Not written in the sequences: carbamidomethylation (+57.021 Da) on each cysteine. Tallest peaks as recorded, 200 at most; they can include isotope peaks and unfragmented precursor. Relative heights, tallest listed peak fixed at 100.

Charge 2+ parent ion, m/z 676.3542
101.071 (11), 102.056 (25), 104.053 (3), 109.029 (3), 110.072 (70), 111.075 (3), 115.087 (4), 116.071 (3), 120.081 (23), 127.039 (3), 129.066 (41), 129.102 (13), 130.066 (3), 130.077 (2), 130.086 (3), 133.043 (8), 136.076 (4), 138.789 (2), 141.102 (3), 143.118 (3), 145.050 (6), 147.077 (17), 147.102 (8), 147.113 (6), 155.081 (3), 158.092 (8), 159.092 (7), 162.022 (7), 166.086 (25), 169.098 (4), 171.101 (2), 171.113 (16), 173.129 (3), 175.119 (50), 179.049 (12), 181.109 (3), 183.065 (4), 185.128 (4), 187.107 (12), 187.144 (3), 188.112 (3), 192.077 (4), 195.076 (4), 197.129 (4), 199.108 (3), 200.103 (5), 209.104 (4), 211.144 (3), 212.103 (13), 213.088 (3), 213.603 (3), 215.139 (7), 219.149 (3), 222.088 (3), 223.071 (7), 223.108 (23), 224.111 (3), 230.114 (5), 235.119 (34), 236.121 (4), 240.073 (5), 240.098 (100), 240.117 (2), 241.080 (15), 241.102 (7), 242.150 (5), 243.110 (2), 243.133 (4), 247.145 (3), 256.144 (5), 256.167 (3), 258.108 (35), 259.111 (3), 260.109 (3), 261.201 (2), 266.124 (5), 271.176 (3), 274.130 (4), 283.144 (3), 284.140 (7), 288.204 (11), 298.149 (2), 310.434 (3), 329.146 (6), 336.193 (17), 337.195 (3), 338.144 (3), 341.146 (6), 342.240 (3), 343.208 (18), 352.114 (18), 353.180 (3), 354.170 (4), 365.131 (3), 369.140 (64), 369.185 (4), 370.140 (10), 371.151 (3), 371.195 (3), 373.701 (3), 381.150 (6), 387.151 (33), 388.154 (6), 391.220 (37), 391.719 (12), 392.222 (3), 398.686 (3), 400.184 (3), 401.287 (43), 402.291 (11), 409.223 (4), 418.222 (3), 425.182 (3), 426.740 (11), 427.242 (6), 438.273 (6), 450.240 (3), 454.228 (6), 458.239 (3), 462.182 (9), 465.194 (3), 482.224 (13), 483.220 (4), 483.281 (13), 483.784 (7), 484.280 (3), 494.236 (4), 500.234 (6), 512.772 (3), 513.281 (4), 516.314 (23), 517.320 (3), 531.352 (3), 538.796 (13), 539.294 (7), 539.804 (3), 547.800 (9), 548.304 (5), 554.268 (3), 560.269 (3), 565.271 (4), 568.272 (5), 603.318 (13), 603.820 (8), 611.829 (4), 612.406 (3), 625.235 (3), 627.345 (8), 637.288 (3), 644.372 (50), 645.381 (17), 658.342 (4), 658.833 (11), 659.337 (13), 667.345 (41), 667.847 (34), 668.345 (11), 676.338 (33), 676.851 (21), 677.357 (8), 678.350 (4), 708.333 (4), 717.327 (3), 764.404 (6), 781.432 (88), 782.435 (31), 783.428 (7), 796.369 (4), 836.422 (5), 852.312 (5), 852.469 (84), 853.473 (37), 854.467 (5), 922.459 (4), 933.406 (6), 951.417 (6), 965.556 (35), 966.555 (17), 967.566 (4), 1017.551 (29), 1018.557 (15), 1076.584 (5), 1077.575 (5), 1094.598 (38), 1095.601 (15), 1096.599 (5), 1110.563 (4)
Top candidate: EQELAHQDIIR [99%]
Modifications: none | Formula: C57H94N18O20 | Calculated monoisotopic mass: 1350.6892 Da | Error: +3.5 ppm | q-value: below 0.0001 | Source protein: Dynein regulatory complex subunit 4 (DRC4, Q7XJ96) | Position in protein: 150-160 | Species: Chlamydomonas reinhardtii | Measured neutral mass: 1350.694 Da | Order taken from the database: none
Assigned peaks: 175.119: y1 +R; 288.204: y2 +I; 401.287: y3 +I; 516.314: y4 +D; 644.372: y5 +Q; 781.432: y6 +H; 391.220: y6++; 852.469: y7 +A; 426.740: y7++; 965.556: y8 +L; 483.281: y8++; 1094.598: y9 +E; 547.800: y9++; 611.829: y10++ +Q; 258.108: b2 +EQ; 387.151: b3 +E; 500.234: b4 +L; 708.333: b6 +AH; 951.417: b8 +QD; 158.092: y1-NH3; 271.176: y2-NH3; 627.345: y5-NH3; 764.404: y6-NH3; 418.222: y7-NH3++; 1076.584: y9-H2O; 538.796: y9-H2O++; 603.318: y10-NH3++; 240.098: b2-H2O; 241.080: b2-NH3; 369.140: b3-H2O; 482.224: b4-H2O; 933.406: b8-H2O; 102.056: a1; 230.114: a2; 667.345: precursor-H2O++; 181.109: int(AH-CO); 185.128: int(LA); 209.104: int(AH); 215.139: int(EL-CO); 243.133: int(EL); 266.124: int(HQ); 353.180: int(QEL-H2O); 371.195: int(QEL); 381.150: int(HQD); 494.236: int(HQDI); 101.071: imm Q; 110.072: imm H; 111.075: imm H isotope; 241.102: b2-H2O isotope; 259.111: b2 isotope; 388.154: b3 isotope; 391.719: y6++ isotope; 392.222: y6++ 2nd isotope; 402.291: y3 isotope; 427.242: y7++ isotope; 483.784: y8++ isotope; 517.320: y4 isotope; 539.294: y9-H2O++ isotope; 548.304: y9++ isotope; 603.820: y10-NH3++ isotope; 645.381: y5 isotope; 667.847: precursor-H2O++ isotope; 668.345: precursor-H2O++ 2nd isotope; 782.435: y6 isotope; 853.473: y7 isotope; 966.555: y8 isotope; 967.566: y8 2nd isotope; 1095.601: y9 isotope; 1096.599: y9 2nd isotope

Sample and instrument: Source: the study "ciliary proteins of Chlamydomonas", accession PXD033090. The sample comes from Chlamydomonas reinhardtii. Conditions of this sample: strain: 21gr (CC-1690, mt+); genotype: wild type; material: cilia. enzyme=trypsin. Tandem mass spectra were obtained on Q Exactive HF by means of HCD fragmentation.